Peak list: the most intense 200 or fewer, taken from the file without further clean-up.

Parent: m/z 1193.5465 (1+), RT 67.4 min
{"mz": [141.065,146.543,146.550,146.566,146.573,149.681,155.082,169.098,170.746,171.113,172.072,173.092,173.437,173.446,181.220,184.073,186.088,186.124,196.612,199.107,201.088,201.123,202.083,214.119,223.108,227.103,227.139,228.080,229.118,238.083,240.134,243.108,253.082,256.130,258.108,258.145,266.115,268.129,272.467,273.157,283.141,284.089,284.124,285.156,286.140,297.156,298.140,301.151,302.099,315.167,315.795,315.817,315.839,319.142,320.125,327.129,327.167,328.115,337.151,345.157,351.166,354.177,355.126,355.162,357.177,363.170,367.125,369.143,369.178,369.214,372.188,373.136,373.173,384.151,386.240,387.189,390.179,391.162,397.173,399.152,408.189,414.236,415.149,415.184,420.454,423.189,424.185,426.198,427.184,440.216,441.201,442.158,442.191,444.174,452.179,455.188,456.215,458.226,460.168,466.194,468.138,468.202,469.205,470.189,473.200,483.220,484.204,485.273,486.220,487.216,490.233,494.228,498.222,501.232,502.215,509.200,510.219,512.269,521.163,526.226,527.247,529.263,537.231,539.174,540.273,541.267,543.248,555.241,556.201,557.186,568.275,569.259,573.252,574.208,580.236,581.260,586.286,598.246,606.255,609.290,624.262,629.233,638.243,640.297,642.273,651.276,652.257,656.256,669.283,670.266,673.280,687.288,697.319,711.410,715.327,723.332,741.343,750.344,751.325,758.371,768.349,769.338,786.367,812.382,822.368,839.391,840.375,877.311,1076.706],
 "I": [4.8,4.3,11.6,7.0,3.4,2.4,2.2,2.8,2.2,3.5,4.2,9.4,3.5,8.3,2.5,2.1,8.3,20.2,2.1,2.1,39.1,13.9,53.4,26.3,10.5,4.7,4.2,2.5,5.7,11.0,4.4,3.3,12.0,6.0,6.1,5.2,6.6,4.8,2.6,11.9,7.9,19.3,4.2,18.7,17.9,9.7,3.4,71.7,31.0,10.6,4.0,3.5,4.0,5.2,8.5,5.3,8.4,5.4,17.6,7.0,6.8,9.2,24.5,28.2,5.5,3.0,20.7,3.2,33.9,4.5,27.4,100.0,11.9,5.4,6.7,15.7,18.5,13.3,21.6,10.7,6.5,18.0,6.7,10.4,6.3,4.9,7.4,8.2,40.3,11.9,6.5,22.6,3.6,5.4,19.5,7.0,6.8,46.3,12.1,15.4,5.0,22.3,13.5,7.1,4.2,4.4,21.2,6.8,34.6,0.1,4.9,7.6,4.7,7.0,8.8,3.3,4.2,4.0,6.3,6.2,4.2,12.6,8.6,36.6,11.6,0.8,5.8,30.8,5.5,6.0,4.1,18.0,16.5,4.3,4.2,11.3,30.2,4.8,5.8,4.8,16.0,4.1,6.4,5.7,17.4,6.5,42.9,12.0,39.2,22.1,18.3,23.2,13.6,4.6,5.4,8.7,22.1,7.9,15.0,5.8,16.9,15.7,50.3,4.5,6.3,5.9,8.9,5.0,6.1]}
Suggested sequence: AEGDISNVANGF (firm, 99%)
Mods: none
Error: +2.7 ppm
Share of listed intensity explained: 37%
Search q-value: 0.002
Organism: Homo sapiens
Neutral mass: 1192.539 Da
Fragment annotation:
y2: 223.108
y3: 337.151
y4: 408.189
b2: 201.088
b3: 258.108
b4: 373.136
b5: 486.220
b6: 573.252
b8: 786.367
y3-H2O: 319.142
y4-H2O: 390.179
b6-H2O: 555.241
b7-H2O: 669.283
b7-NH3: 670.266
b8-H2O: 768.349
b8-NH3: 769.338
b9-H2O: 839.391
b9-NH3: 840.375
a2: 173.092
a5: 458.226
a8: 758.371
ANG internal: 243.108
SNV-H2O internal: 283.141
EGD-H2O internal: 284.089
NVA internal: 285.156
GDI internal: 286.140
ISN-H2O internal: 297.156
SNV internal: 301.151
EGD internal: 302.099
ISN internal: 315.167
SNVA internal: 372.188
GDIS internal: 373.173
ISNV internal: 414.236
EGDI internal: 415.184

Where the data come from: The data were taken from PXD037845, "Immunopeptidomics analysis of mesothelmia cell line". The biological material was derived from Homo sapiens. These peptides were analyzed without prior protease digestion. MS/MS acquired on Orbitrap Fusion.